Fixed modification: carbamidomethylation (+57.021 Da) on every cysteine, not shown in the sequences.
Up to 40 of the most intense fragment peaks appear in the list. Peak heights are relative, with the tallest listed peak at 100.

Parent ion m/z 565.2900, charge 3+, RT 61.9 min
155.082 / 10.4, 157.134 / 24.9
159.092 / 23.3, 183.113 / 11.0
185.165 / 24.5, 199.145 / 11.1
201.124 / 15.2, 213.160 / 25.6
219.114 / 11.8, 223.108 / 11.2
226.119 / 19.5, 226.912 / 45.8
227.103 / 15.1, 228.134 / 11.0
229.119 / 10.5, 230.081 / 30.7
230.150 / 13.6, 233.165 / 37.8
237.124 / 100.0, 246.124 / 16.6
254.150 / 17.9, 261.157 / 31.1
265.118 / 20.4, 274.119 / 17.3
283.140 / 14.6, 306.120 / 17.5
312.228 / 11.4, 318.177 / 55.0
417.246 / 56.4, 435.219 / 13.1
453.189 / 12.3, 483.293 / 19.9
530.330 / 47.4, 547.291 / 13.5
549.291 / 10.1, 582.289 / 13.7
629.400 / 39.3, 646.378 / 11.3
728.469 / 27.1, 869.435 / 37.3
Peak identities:
- 261.16: y2 +NK
- 318.18: y3 +G
- 417.25: y4 +V
- 530.33: y5 +L
- 629.40: y6 +V
- 728.47: y7 +V
- 265.12: b2 +TY
- 237.12: a2
- 185.17: int. VL-CO
- 199.15: int. VV
- 213.16: int. VL
- 228.13: int. QV
- 246.12: int. SW-CO
- 274.12: int. SW
- 312.23: int. VVL
- 159.09: immonium W
Call: TYSWDNAQVVLVGNK
Conf.: secure, 99%
Modifications: none | Elemental formula: C76H116N20O24 | Precursor mass error: +0.6 ppm | Intensity explained: 54% | Bonds covered: 7 of 14 | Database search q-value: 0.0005 | Neutral mass: 1692.848 Da

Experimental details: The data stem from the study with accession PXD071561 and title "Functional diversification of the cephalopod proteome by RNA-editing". This sample is of Doryteuthis pealeii origin. Multi-protease digestion; acetyl-lysine, ADP-ribosylation remnant (snake venom phosphodiesterase) and ubiquitin remnant enrichments with matching abundance runs; LC-MS/MS on an Orbitrap Exploris 480. Enzymatic digestion was performed using trypsin. These are HCD spectra acquired on Orbitrap Exploris 480.